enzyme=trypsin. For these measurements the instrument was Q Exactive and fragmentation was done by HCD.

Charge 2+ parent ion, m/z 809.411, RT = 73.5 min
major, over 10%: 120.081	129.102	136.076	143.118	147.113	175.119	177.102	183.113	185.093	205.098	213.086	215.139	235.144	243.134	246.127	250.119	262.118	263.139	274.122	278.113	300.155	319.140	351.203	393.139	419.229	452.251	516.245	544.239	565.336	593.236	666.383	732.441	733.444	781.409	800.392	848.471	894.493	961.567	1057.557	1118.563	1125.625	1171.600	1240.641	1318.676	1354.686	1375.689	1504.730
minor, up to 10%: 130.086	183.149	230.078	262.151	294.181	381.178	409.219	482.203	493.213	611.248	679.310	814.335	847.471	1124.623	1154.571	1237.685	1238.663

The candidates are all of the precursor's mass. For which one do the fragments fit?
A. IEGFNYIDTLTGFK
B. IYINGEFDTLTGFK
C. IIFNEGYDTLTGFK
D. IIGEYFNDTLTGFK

The peptide is IEGFNYIDTLTGFK (A). Matched b and y ions stand at 15 for A, 8 for B, 8 for C and 8 for D.

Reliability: near certain
Labelled peaks:
m/z 147.11: y1 +K
m/z 294.18: y2 +F
m/z 351.20: y3 +G
m/z 452.25: y4 +T
m/z 565.34: y5 +L
m/z 666.38: y6 +T
m/z 781.41: y7 +D
m/z 894.49: y8 +I
m/z 1057.56: y9 +Y
m/z 1171.60: y10 +N
m/z 1318.68: y11 +F
m/z 1375.69: y12 +G
m/z 1504.73: y13 +E
m/z 243.13: b2 +IE
m/z 300.16: b3 +G
m/z 129.10: y1-H2O
m/z 130.09: y1-NH3
m/z 1154.57: y10-NH3
m/z 544.24: b5-NH3
m/z 215.14: a2
m/z 177.10: int. GF-CO
m/z 205.10: int. GF
m/z 250.12: int. NY-CO
m/z 262.12: int. FN
m/z 278.11: int. NY
m/z 319.14: int. GFN
m/z 419.23: int. LTGF
m/z 482.20: int. GFNY
m/z 120.08: F immonium
m/z 136.08: Y immonium